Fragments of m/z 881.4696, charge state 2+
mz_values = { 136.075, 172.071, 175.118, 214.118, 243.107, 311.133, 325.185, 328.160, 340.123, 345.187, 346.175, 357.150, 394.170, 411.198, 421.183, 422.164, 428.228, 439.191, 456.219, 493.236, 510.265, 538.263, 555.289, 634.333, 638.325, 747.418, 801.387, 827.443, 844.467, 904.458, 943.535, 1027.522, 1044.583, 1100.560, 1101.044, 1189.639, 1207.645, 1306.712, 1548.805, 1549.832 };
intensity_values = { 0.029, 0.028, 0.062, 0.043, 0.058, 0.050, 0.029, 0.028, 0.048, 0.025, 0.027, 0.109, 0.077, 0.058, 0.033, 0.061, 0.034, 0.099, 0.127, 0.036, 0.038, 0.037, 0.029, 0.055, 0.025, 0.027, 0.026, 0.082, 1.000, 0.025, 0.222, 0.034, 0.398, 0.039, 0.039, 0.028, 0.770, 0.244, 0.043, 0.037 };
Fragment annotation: 136.075 = imm(Y), 172.071 = int. NG, 175.118 = y1, 214.118 = b2, 243.107 = int. GGQ, 311.133 = b4-NH3, 325.185 = int. PLGG, 328.160 = b4, 357.150 = int. NGGQ, 439.191 = b5-NH3, 456.219 = b5, 538.263 = b6-NH3, 555.289 = b6, 634.333 = y6, 747.418 = y7, 801.387 = b8-H2O, 827.443 = y8-NH3, 844.467 = y8, 943.535 = y9, 1044.583 = y10, 1189.639 = y11-H2O, 1207.645 = y11, 1306.712 = y12, 1548.805 = y15
Likeliest peptide: VNGGQVYTVPLGGMLTR [confident]
Molecular formula: C77H128N22O23S
Precursor error: +0.2 ppm
Matched intensity: 85%
Order taken from the database: V1-N2, G12-T16

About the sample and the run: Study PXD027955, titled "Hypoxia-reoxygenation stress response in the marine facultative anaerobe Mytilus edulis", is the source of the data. The sample was obtained from Mytilus edulis. Cleavage enzyme: trypsin. Source instrument: Q Exactive.